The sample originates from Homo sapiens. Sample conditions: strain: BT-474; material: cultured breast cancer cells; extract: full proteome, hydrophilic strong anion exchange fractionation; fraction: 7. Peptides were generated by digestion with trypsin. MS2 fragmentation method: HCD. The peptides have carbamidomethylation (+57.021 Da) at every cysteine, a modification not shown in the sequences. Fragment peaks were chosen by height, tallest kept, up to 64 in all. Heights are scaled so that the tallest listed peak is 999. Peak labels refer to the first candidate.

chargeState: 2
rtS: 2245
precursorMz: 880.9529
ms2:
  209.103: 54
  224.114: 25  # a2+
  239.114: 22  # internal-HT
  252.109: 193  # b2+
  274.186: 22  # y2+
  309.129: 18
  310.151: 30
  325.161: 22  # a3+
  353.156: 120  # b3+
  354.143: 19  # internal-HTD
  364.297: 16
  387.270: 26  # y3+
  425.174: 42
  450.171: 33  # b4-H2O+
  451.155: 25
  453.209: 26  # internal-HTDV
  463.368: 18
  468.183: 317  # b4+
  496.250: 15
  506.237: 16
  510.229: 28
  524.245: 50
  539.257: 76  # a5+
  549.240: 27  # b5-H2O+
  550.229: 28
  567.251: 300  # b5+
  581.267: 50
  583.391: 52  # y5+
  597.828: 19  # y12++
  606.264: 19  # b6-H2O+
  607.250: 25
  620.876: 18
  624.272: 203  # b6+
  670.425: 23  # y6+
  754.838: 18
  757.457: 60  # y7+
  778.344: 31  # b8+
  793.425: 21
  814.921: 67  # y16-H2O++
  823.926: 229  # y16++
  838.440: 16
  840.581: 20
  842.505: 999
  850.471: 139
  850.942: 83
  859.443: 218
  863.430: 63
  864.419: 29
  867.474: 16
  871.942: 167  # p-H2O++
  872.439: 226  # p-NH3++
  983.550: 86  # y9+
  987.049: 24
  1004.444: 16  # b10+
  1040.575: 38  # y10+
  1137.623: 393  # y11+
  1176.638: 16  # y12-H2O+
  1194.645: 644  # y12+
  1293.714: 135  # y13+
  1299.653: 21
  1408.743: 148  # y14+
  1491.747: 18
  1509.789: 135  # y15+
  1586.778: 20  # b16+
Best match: (+43.01)-AHTDVGPGPESSPVLVR
Confidence: 0.99
Mods: carbamylation on the N-terminus; Theoretical neutral mass: 1759.8853 Da; Precursor error: +3.4 ppm; Species: Homo sapiens; Observed mass: 1759.891 Da; Order taken from the database: P9-E10, P13-V14